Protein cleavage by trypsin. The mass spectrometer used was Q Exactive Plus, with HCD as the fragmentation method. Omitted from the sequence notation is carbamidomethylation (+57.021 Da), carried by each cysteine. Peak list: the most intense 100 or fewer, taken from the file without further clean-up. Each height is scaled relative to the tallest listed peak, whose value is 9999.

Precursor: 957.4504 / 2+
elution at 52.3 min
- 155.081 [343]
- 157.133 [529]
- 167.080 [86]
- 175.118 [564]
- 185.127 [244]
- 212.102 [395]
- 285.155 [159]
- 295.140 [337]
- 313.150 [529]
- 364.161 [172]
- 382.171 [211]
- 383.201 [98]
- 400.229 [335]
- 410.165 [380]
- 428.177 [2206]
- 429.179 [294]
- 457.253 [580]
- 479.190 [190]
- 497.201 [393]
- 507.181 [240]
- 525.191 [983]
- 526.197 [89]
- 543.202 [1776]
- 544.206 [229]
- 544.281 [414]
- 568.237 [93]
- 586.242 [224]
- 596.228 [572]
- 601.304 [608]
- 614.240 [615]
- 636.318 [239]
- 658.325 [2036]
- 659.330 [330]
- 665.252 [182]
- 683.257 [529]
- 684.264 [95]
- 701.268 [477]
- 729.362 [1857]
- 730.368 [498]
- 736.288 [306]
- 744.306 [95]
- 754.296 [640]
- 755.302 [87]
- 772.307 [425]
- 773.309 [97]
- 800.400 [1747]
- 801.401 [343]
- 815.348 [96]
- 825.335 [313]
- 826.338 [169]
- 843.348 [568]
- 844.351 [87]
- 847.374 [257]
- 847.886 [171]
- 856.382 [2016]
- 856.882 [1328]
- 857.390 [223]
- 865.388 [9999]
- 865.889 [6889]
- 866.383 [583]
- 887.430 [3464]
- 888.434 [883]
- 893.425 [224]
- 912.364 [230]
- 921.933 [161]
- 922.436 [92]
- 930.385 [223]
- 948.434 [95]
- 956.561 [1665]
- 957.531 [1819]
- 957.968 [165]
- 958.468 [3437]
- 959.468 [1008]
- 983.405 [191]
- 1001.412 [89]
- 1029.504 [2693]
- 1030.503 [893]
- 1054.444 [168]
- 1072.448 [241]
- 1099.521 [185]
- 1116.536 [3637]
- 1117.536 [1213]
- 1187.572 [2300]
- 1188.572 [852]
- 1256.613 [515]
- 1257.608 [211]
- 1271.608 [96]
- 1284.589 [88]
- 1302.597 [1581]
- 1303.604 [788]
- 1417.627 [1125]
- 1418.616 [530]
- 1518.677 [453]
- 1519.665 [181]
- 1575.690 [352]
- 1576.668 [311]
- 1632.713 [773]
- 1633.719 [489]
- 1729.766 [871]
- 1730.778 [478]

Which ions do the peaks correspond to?
865.388 y20^2
865.889 y20^2 iso1
1116.536 y13
887.430 y10
1029.504 y12
1187.572 y14
428.177 int PGGTD
658.325 y7
856.382 y20-H2O^2
729.362 y8
543.202 int PGGTDN(deam)
800.400 y9
1302.597 y15
856.882 y20-H2O^2 iso1
1117.536 y13 iso1
1417.627 y16
1030.503 y12 iso1
888.434 y10 iso1
1729.766 y20
1188.572 y14 iso1
1303.604 y15 iso1
1632.713 y19
601.304 y6
866.383 y20^2 iso2
457.253 y4
175.118 y1
157.133 a2
313.150 int PGGT
730.368 y8 iso1
1633.719 y19 iso1
1730.778 y20 iso1
1518.677 y17
544.281 y5
212.102 int PGG
1575.690 y18
801.401 y9 iso1
155.081 int PG
400.229 y3
659.330 y7 iso1
429.179 int PGGTD iso1
185.127 b2
544.206 int PGGTDN(deam) iso1
857.390 y20-H2O^2 iso2
921.933 y21^2
383.201 y3-NH3
948.434 precursor-H2O^2
922.436 y21^2 iso1
1284.589 y15-H2O

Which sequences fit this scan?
{"ALPGGTDN(deam)ASAASAAGGSGPQR": "high"}